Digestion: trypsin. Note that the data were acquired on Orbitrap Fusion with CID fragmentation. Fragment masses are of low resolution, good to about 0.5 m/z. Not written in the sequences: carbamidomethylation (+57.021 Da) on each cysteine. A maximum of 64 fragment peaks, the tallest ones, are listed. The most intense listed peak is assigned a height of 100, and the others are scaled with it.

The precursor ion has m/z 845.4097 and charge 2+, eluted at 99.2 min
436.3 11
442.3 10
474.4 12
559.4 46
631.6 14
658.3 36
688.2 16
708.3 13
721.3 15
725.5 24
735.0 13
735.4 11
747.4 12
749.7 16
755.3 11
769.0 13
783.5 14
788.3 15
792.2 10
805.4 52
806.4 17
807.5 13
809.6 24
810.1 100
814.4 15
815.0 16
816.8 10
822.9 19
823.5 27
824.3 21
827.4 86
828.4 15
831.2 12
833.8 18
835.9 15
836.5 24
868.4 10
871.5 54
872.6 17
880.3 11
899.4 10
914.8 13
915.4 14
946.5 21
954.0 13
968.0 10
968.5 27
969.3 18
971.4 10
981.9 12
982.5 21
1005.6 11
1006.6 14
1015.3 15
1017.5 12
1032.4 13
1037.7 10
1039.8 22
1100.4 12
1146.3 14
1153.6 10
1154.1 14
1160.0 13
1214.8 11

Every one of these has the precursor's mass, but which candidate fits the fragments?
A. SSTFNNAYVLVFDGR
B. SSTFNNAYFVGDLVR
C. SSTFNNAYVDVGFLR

B (SSTFNNAYFVGDLVR). How many b and y ions does each candidate match? 5 for A, 8 for B and 5 for C.

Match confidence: 99%
Interpreted peaks: 559.4 (y5); 658.3 (y6); 805.4 (y7); 806.4 (y7 13C); 836.5 (precursor-H2O++); 968.5 (y8); 969.3 (y8 13C); 1032.4 (b9); 1153.6 (y10)